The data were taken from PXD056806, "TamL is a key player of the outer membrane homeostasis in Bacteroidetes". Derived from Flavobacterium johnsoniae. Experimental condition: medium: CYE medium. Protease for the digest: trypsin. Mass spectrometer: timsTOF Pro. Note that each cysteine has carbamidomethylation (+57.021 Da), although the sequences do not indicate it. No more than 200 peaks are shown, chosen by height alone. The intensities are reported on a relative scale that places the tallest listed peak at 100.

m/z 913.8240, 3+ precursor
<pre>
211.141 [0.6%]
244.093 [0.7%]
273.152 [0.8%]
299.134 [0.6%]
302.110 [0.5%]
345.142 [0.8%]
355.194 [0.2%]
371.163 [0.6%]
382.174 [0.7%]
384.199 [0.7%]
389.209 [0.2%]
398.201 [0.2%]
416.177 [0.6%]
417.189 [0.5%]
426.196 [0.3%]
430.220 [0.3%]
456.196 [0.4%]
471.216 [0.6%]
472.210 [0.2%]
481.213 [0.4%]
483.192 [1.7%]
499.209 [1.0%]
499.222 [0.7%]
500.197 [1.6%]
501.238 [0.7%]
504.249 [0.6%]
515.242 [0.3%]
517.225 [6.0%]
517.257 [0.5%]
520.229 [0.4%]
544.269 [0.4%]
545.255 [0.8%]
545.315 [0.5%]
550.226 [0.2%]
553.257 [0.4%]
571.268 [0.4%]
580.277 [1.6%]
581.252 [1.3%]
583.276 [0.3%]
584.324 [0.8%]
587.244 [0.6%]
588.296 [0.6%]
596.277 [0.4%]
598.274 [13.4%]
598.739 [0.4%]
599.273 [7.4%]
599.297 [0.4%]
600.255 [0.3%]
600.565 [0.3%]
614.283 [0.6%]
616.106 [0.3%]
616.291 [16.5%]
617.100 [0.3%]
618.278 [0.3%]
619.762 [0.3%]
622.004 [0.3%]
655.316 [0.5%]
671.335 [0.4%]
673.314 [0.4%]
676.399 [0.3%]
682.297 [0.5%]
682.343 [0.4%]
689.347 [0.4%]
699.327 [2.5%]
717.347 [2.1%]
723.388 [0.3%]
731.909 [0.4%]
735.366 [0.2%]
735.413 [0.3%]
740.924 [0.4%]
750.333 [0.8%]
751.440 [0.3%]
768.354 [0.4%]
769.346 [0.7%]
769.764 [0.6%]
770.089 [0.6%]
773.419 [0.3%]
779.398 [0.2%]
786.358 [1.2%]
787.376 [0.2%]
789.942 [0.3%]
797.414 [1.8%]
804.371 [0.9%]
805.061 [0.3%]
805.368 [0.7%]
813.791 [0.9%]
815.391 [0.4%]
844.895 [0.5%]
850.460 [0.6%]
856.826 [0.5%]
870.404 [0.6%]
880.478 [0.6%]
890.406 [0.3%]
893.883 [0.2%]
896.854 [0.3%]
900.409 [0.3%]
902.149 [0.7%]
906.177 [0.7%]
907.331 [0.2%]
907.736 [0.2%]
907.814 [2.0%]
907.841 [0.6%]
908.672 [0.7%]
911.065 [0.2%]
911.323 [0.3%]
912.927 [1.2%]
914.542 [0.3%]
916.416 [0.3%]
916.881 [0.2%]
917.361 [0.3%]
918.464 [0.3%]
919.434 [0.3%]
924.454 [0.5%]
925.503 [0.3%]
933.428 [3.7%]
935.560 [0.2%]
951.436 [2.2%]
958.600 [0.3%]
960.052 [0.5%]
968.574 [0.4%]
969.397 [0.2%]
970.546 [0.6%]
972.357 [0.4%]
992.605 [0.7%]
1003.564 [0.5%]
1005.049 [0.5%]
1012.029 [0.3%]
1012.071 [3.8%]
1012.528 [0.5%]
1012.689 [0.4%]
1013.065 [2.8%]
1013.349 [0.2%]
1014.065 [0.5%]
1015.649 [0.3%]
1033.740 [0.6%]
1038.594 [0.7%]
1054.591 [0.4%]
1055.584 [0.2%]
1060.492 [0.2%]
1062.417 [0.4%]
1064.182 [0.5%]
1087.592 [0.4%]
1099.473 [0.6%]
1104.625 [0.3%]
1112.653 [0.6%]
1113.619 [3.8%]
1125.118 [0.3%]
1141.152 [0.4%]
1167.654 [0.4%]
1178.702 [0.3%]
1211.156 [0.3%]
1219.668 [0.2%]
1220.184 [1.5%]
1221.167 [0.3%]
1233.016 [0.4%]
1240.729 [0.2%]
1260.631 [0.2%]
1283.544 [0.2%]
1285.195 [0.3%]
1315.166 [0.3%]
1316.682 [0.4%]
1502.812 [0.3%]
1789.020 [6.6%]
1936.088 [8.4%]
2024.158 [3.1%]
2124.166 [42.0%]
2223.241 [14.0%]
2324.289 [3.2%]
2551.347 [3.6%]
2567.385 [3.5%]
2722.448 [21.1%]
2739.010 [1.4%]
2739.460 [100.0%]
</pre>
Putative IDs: {"TAENTVTSFPLVQIAEIKPPVDANGK": "90%"}
Modifications: none
Chemical formula: C122H199N31O40
Theoretical neutral mass: 2738.4491 Da
Error: +0.4 ppm
Cleavages seen: 15 of 25
Protein match: Uncharacterized conserved protein (SAMN05444388_11022, A0A1M5SJA8)
Residues: 66-91
Observed mass: 2738.450 Da
Order taken from the database: T1-A2, P10-L11, Q13-A15, P19-D22, A23-K26
Peak identities: 389.209 y4; 797.414 y8; 925.503 y9; 1038.594 y10; 584.324 y11++; 789.942 y15++; 1789.020 y17; 1936.088 y18; 1012.071 y19++; 2124.166 y20; 2223.241 y21; 2324.289 y22; 1219.668 y23++; 2567.385 y24; 416.177 b4; 517.225 b5; 616.291 b6; 717.347 b7; 804.371 b8; 951.436 b9; 1260.631 b12; 682.343 y7-H2O; 779.398 y8-H2O; 1003.564 y19-NH3++; 1211.156 y23-NH3++; 499.209 b5-H2O; 500.197 b5-NH3; 598.274 b6-H2O; 699.327 b7-H2O; 786.358 b8-H2O; 933.428 b9-H2O; 1012.029 b19-NH3++; 588.296 a6; 689.347 a7; 907.814 precursor-H2O+++; 2739.460 precursor; 244.093 EN internal; 345.142 ENT internal; 599.273 b6-H2O 13C; 805.368 b8 13C; 1012.528 b19-NH3++ 13C